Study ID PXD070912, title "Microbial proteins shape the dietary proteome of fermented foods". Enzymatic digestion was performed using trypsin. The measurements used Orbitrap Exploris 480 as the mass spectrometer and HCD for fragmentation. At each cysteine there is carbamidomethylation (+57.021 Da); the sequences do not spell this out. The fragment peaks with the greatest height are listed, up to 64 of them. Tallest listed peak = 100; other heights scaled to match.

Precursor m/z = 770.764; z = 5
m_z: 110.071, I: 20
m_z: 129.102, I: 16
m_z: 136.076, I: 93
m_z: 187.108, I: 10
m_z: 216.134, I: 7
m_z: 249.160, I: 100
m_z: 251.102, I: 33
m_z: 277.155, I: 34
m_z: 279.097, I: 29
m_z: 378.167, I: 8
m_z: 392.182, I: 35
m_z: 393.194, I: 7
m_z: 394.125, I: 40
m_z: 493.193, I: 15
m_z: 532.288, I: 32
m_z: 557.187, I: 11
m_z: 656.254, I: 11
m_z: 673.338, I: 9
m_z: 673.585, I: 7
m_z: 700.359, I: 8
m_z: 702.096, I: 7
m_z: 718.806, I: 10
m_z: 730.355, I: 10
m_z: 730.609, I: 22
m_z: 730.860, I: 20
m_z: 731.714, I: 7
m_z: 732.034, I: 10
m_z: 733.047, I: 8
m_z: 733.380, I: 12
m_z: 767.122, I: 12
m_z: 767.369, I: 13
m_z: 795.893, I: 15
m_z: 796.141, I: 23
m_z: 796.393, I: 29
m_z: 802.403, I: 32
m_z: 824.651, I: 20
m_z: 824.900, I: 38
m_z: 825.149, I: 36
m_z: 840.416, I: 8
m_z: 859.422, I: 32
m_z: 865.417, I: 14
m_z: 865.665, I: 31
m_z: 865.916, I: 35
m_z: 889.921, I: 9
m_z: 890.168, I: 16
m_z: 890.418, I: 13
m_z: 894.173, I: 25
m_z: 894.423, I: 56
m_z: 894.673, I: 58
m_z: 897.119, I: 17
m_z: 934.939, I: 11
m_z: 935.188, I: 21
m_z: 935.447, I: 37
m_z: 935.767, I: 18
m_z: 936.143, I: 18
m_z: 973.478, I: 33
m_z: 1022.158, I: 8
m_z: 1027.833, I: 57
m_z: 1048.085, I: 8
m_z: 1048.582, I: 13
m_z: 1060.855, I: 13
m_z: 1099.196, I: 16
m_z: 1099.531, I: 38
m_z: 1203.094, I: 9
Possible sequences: {"IYDYDVYNDLGNPDHGENFARPILGGSSTHPYPR": "90%"}
PTMs: none
Theoretical neutral mass: 3848.7819 Da
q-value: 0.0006
Labelled peaks: y4+ 532.288 | y20+++ 731.714 | y22++ 1203.094 | y22+++ 802.403 | y23+++ 840.416 | y24+++ 859.422 | y25+++ 897.119 | y26+++ 935.447 | y27+++ 973.478 | y28+++ 1027.833 | y29+++ 1060.855 | y30+++ 1099.196 | b2+ 277.155 | b3+ 392.182 | a2+ 249.160 | precursor-NH3^5 767.369 | internal-YD-CO 251.102 | internal-YD 279.097 | internal-YDV 378.167 | internal-DYD 394.125 | internal-DYDV 493.193 | internal-YDYD 557.187 | immonium H 110.071 | immonium Y 136.076 | y30+++ M+1 1099.531